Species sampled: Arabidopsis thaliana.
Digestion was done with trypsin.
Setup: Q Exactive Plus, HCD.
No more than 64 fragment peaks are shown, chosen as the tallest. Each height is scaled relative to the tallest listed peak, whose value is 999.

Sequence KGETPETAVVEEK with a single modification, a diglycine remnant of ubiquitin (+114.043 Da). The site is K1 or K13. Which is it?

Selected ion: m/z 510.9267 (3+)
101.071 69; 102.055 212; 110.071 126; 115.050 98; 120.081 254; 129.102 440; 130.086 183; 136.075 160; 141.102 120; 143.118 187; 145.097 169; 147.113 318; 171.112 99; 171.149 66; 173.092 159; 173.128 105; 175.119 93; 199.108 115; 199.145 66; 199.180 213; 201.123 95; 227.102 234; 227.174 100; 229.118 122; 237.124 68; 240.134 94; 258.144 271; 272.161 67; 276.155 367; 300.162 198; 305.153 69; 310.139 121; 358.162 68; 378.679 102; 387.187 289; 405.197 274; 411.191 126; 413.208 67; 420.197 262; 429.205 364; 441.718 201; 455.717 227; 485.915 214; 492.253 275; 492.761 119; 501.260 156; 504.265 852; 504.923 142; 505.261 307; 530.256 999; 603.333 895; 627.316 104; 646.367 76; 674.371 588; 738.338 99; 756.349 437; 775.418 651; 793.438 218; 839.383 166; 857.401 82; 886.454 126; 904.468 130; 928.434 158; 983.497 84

The modification is on K1: K[GG]GETPETAVVEEK. What is seen for y4 at 504.265, b4 at 530.256 and y5 at 603.333 fits K1 and does not fit K13.

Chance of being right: 99%
Peak identities:
- 147.113: y1
- 276.155: y2
- 405.197: y3
- 504.265: y4
- 603.333: y5
- 674.371: y6
- 775.418: y7
- 904.468: y8
- 501.260: y9++
- 429.205: b3
- 530.256: b4
- 756.349: b6
- 378.679: b6++
- 857.401: b7
- 928.434: b8
- 129.102: y1-H2O
- 130.086: y1-NH3
- 258.144: y2-H2O
- 387.187: y3-H2O
- 886.454: y8-H2O
- 983.497: y9-H2O
- 492.253: y9-H2O++
- 305.153: b5-H2O++
- 738.338: b6-H2O
- 839.383: b7-H2O
- 420.197: b7-H2O++
- 455.717: b8-H2O++
- 504.923: precursor-H2O+++
- 143.118: int(AV-CO)
- 145.097: int(TA-CO)
- 171.112: int(AV)
- 171.149: int(VV-CO)
- 173.092: int(TA)
- 199.108: int(TP)
- 199.145: int(VV)
- 201.123: int(VE-CO)
- 227.102: int(PE)
- 229.118: int(VE)
- 272.161: int(TAV)
- 358.162: int(VEE)
- 102.055: immonium E